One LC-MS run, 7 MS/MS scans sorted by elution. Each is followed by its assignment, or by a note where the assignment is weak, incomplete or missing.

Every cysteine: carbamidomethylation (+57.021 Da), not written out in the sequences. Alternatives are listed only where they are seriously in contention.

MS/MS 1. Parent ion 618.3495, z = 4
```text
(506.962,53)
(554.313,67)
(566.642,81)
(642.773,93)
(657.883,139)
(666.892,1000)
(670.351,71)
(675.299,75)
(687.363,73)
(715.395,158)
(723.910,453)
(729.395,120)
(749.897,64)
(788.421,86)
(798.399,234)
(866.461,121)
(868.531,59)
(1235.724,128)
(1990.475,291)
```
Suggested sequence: VLQNDIDLLNPPAELEKRKHK
Probability: 60%
Precursor neutral mass: 2469.369 Da
Interpreted peaks: y11-H2O^2 (657.883), y11^2 (666.892), y12-NH3^2 (715.395), y12^2 (723.910), b7 (798.399), y10 (1235.724)

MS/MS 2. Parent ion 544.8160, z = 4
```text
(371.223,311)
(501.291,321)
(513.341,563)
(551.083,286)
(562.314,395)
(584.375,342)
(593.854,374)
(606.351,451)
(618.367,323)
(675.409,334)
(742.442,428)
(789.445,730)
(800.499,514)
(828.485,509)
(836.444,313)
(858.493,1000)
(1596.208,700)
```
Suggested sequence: KAISIAASKMPIKTQFIISE
Probability: 90%
Modified residues: none; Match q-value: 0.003; From protein: Large ribosomal subunit protein uL16c (rpl16, P56793); Precursor neutral mass: 2175.235 Da; Residues whose order the peaks leave open: K1-I5, A7-S8, K9-M10, P11-F16, I17-E20
Interpreted peaks: b10^2 (501.291), b5 (513.341), b6 (584.375), b8 (742.442), b16^2 (858.493)

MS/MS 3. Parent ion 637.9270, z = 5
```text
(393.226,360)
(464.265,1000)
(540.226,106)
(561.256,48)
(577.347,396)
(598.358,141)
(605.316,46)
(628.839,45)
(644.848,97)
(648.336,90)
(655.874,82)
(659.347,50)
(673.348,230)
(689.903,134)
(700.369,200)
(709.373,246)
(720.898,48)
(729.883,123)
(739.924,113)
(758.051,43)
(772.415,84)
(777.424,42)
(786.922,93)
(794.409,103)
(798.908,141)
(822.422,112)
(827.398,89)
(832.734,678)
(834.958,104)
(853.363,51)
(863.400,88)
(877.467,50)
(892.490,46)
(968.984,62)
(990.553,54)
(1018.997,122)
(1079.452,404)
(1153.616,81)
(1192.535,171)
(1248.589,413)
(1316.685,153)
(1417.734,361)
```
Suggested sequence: AGVKEYKLTYYTPEYETKDTDILAAFR
Probability: 90%
Modified residues: none; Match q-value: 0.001; Precursor neutral mass: 3184.599 Da; Residues whose order the peaks leave open: A1-Y6, K7-T9, P13-E14, Y15-T17, K18-D21, A25-R27
Interpreted peaks: y3 (393.226), y4 (464.265), y5 (577.347), b6 (648.336), b12-H2O^2 (700.369), b12^2 (709.373), b14^2 (822.422), b21^3 (832.734), b9 (990.553), b17^2 (1018.997), b10 (1153.616), b21^2 (1248.589), b11 (1316.685), b12 (1417.734)

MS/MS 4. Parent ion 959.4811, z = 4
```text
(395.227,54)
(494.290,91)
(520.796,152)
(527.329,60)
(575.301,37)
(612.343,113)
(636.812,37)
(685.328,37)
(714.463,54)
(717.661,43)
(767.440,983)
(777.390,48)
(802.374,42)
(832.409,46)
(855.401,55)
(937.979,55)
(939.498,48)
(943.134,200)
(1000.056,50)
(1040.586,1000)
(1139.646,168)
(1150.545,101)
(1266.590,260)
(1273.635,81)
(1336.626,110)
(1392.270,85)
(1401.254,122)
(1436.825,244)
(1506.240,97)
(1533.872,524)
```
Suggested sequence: TVQFVDWCPTGFKCGINYQPPTVVPGGDLAKVQR
Probability: 60%
Precursor neutral mass: 3833.895 Da
Interpreted peaks: internal-PPTV (395.227), y10^2 (520.796), y6 (714.463), y15^2 (767.440), y10 (1040.586), y11 (1139.646), y14 (1436.825), y15 (1533.872)

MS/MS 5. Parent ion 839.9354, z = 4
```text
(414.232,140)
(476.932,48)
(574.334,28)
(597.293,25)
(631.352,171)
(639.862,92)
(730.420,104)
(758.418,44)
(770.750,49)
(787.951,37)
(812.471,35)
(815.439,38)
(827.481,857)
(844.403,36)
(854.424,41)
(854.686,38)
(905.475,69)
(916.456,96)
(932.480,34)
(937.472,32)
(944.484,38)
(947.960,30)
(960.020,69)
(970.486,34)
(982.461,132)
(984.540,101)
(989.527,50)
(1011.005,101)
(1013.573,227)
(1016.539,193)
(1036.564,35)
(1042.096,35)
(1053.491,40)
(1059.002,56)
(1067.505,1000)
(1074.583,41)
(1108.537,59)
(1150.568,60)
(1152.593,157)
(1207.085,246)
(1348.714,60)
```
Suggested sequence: AVAMSATEGLKRGMDVVDMGNPLSVPVGGATLGR
Probability: 60%
Precursor neutral mass: 3355.712 Da
Interpreted peaks: y6 (574.334), y7 (631.352), y8 (730.420), y9 (827.481), b18^2 (916.456), y11 (1013.573), b21-NH3^2 (1059.002), b21^2 (1067.505), b24-H2O^2 (1207.085)

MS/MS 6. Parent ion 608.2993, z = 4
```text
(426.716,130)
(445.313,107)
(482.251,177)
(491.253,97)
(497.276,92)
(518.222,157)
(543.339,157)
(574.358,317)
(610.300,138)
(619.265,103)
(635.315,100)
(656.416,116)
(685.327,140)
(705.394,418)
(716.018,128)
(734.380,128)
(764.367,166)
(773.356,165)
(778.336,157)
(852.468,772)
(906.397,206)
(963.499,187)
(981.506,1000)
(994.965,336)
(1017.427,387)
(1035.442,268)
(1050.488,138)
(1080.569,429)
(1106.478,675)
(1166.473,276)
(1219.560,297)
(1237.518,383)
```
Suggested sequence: LAEQAERYEEMVEFMEKVAK
Probability: 90%
Modified residues: none; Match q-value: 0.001; Precursor neutral mass: 2429.168 Da; Residues whose order the peaks leave open: L1-Q4, A5-E10, K17-K20
Interpreted peaks: y4 (445.313), y8-H2O^2 (482.251), y8^2 (491.253), y5 (574.358), y6 (705.394), y7 (852.468), y8-H2O (963.499), y8 (981.506), y16^2 (994.965), y17-NH3^2 (1050.488), y9 (1080.569), b10 (1219.560)

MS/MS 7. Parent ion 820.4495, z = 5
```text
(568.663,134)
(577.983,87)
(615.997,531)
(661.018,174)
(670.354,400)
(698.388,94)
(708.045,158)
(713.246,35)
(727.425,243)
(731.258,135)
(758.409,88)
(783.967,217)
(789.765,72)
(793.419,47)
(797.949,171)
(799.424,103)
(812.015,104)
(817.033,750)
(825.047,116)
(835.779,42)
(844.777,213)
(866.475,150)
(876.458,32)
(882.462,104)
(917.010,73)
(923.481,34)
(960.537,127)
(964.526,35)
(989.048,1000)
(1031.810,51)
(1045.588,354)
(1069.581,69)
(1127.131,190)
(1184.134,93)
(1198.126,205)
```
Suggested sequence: RVLELSLEEARQLGHNYIGSEHLLLGLLREGEGVAAR
Probability: 90%
Modified residues: none; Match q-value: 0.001; Precursor neutral mass: 4097.211 Da; Residues whose order the peaks leave open: R1-E9, A10-G14, L24-R37
Interpreted peaks: y16^3 (568.663), b15^3 (577.983), b16^3 (615.997), b17^3 (670.354), b18^3 (708.045), y14^2 (727.425), y15^2 (783.967), y22^3 (789.765), b14^2 (797.949), prec-NH3^5 (817.033), b22^3 (844.777), b15^2 (866.475), b23^3 (882.462), y17^2 (917.010), y18^2 (960.537), y19^2 (989.048), y20^2 (1045.588), b9 (1069.581), y21^2 (1127.131), y22^2 (1184.134), b21^2 (1198.126)

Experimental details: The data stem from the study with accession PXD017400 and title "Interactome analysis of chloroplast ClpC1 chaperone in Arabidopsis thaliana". Derived from Arabidopsis thaliana. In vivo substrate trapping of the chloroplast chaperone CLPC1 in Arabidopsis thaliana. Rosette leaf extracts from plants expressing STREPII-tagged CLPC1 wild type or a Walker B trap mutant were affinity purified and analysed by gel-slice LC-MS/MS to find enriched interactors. Protease: trypsin. Instrument: Q Exactive.